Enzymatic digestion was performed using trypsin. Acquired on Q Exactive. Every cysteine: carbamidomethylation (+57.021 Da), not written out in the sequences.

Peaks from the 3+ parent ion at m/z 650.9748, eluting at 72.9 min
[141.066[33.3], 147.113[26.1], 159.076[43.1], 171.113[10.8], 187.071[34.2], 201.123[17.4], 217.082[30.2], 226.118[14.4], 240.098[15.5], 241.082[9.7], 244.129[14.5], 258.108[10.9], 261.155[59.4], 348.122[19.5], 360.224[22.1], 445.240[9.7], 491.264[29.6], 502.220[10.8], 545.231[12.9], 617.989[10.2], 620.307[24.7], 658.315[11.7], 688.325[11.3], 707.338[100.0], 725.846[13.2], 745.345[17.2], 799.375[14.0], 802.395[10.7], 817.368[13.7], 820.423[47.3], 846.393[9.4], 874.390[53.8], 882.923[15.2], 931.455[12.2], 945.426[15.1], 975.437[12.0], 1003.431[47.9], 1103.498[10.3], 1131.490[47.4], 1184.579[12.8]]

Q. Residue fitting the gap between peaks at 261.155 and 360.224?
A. The distance between the peaks is 99.069, which fits the residue mass of valine (V), 99.068.

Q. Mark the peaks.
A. y1 147.113, y2 261.155, y3 360.224, y4 491.264, y5 620.307, y6 707.338, y7 820.423, y15++ 882.923, b2 187.071, b5 545.231, b6 658.315, b7 745.345, b8 874.390, b9 1003.431, b9++ 502.220, b10 1131.490, y2-NH3 244.129, y8-NH3 931.455, a2 159.076, a8 846.393, a9 975.437, a10 1103.498, internal LS 201.123, internal ES 217.082, internal EQ-H2O 240.098, internal EQ 258.108, internal SEM 348.122

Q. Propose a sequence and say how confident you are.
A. GESDRLSEEQLSEMVNK
Estimated confidence: high, 99%

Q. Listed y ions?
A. y1, y2, y3, y4, y5, y6, y7 and y15.